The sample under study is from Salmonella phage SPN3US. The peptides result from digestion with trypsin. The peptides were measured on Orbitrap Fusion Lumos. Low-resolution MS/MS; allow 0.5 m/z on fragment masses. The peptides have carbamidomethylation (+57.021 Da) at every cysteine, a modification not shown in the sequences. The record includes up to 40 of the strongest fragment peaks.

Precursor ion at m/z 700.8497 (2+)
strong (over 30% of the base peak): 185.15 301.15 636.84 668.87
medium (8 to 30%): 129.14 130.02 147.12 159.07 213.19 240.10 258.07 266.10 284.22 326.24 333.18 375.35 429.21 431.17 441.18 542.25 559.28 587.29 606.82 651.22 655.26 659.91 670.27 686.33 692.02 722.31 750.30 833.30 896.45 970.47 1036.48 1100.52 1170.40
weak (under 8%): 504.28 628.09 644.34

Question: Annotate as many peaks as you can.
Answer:
147.12,y1
692.02,precursor-H2O^2
129.14,y1-H2O
441.18,b3
750.30,y6
326.24,y5^2 or b5^2
651.22,y5
722.31,a6
429.21,y3-H2O
159.07,imm W
333.18,y2
628.09,b10^2
504.28,y4

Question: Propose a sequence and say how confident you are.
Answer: M[+15.9949]RHPLVM[+15.9949]GNWK [0.99]

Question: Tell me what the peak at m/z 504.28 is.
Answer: Peak at m/z 504.28, assigned y4: the last 4 residues (GNWK), charge 1+.

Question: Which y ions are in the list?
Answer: y1, y2, y4, y5 and y6.

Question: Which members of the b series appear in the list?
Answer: b3 and b10.